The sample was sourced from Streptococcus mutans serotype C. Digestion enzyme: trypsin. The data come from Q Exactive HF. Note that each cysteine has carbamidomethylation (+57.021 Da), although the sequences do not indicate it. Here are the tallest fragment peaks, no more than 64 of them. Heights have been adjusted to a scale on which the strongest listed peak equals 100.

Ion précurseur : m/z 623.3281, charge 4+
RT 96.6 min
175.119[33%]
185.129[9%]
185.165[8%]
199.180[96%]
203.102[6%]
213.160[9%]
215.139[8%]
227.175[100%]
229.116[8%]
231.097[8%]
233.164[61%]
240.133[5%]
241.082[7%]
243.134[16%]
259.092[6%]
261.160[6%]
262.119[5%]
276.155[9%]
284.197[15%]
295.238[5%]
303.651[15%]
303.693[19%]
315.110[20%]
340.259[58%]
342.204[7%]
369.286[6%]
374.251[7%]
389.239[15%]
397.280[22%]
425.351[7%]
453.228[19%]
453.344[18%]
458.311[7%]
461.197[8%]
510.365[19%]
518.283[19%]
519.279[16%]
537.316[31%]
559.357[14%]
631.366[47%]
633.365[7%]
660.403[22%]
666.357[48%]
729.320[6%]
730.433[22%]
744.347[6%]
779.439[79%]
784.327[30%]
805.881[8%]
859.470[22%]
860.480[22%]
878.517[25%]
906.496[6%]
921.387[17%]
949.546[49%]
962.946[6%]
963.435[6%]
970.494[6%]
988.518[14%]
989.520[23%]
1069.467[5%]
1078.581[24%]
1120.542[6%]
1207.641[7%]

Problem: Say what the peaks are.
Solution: [(175.119, "y1 +R"), (374.251, "y3 +AK"), (537.316, "y4 +Y"), (666.357, "y5 +E"), (779.439, "y6 +L"), (878.517, "y7 +V"), (949.546, "y8 +A"), (1078.581, "y9 +E"), (1207.641, "y10 +E"), (805.881, "y14++"), (962.946, "y17++ +GPC"), (227.175, "b2 +LL"), (340.259, "b3 +L"), (453.344, "b4 +I"), (199.180, "a2"), (425.351, "a4"), (185.165, "VL-CO internal"), (213.160, "VL internal"), (215.139, "LE-CO internal"), (231.097, "EE-CO internal"), (241.082, "EE-H2O internal"), (243.134, "LE internal"), (259.092, "EE internal"), (284.197, "IIG internal"), (315.110, "GPC internal"), (342.204, "VLE internal"), (397.280, "LIIG internal")]

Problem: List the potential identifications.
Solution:
1) LLLIIGPCSSDNEEAVLEYAKR - 99%
Further peaks fit a co-eluting peptide: ALTECATMEEVLELEK [z=3] - b2 185.129, y2 276.155, y3 389.239, y4 518.283, y5 631.366, y6 730.433, y8 988.518